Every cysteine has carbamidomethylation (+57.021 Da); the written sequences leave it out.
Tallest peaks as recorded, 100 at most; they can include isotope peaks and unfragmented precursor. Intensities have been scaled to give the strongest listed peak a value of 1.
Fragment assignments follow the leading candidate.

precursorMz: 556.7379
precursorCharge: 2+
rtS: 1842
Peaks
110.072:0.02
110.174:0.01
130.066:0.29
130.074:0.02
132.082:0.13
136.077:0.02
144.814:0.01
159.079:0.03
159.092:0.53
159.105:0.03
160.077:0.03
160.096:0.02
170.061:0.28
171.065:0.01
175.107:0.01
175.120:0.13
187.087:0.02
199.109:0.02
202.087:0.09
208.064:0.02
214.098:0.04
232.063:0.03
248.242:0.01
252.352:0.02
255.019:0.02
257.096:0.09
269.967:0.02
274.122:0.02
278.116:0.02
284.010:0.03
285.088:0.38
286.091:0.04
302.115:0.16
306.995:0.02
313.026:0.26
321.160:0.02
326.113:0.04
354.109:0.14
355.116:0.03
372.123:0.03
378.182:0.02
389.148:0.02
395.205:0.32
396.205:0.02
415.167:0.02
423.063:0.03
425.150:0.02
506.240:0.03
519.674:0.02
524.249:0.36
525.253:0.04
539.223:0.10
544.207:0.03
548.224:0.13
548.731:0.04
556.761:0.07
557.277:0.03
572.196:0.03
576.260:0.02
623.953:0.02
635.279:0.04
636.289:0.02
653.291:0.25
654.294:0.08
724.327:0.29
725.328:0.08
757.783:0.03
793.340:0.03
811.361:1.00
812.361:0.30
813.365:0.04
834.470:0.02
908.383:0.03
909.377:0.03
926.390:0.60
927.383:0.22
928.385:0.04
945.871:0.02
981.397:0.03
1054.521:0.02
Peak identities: 175.120 y1 +R, 395.205 y3 +GY, 524.249 y4 +E, 653.291 y5 +E, 724.327 y6 +A, 811.361 y7 +S, 926.390 y8 +D, 302.115 b2 +WD, 389.148 b3 +S, 321.160 y2-NH3, 378.182 y3-NH3, 506.240 y4-H2O, 635.279 y5-H2O, 908.383 y8-H2O, 274.122 a2, 548.224 p-NH3^2, 159.079 SA internal, 136.077 immonium Y, 159.092 immonium W, 160.096 immonium W+i, 396.205 y3+i, 525.253 y4+i, 654.294 y5+i, 725.328 y6+i, 812.361 y7+i, 813.365 y7+2i
Putative peptide: WDSAEEGYR
Certainty: high
Modified residues: none
Molecular formula: C48H65N13O18
Calculated monoisotopic mass: 1111.4571 Da
Intensity explained: 60%
Taxon: Homo sapiens
Precursor neutral mass: 1111.461 Da
Order not shown by the fragments: G7-Y8

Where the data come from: The specimen is from Homo sapiens. Fragmented by HCD.